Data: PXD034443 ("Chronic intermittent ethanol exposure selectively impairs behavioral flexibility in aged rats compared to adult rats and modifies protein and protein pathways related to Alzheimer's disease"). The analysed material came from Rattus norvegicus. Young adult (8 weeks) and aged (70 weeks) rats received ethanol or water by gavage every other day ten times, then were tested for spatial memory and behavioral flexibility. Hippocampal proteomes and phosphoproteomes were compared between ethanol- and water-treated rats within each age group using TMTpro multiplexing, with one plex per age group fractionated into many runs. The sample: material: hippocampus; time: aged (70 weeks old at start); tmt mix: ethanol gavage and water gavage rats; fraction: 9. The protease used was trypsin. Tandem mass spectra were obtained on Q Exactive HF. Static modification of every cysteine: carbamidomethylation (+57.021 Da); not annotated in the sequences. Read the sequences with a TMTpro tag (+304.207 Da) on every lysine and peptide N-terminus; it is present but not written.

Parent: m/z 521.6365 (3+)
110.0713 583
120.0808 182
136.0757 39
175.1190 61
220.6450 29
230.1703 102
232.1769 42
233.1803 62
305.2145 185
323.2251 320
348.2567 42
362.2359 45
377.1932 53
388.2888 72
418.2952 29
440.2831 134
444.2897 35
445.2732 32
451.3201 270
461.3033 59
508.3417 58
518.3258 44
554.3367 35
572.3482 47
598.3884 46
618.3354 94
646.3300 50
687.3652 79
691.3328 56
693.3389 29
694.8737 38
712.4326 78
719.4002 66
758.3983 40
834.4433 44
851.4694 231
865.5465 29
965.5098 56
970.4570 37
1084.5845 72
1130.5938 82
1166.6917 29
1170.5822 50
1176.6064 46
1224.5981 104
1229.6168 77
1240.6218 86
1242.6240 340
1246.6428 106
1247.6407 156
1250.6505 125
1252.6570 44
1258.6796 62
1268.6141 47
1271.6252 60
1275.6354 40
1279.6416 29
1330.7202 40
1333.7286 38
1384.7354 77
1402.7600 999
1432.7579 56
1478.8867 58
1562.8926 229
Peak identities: 451.3201: y1 +K, 598.3884: y2 +F, 712.4326: y3 +N, 851.4694: b4, 965.5098: b5 +N, 1084.5845: y6-H2O, 572.3482: b2-NH3, 834.4433: b4-NH3, 1562.8926: prec, 120.0808: imm F, 305.2145: whole tag
Ranking:
- RQFDNFK	0.95
Molecular formula: C59[13C]14H113N15[15N]4O18 | Calculated mass: 1561.8862 Da | Precursor mass error: +0.9 ppm | Intensity explained: 22% | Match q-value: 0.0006